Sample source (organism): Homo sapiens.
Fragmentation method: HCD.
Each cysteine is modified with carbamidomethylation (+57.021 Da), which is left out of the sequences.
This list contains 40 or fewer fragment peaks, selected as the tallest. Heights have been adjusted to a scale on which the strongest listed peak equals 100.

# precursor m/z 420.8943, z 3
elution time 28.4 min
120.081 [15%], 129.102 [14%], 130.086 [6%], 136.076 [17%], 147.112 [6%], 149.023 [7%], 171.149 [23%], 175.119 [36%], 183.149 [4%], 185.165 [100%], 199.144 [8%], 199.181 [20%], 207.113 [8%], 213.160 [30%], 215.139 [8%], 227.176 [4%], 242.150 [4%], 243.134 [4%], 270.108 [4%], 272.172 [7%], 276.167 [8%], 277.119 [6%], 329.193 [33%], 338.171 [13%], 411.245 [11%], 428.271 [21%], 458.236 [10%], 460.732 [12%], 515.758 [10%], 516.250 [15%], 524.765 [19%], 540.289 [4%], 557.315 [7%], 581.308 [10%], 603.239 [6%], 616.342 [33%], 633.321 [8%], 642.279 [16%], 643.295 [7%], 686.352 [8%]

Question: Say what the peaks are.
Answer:
mz,ion
175.119,y1
428.271,y3
557.315,y4
686.352,y5
460.732,y7²⁺
524.765,y8²⁺
581.308,y9²⁺
213.160,b2
411.245,y3-NH3
540.289,y4-NH3
515.758,y8-H2O²⁺
516.250,y8-NH3²⁺
185.165,a2
242.150,int. LQ
277.119,int. FE
120.081,imm F

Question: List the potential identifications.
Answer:
- VLQSFEEPRR	0.99

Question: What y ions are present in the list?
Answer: y1, y3, y4, y5, y7, y8 and y9.

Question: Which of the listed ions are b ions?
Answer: b2.

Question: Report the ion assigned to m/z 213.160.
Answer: It is b2 at m/z 213.160: the first 2 residues (VL), charge 1+.

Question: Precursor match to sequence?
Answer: Error -0.9 ppm vs. calculated m/z 420.8947.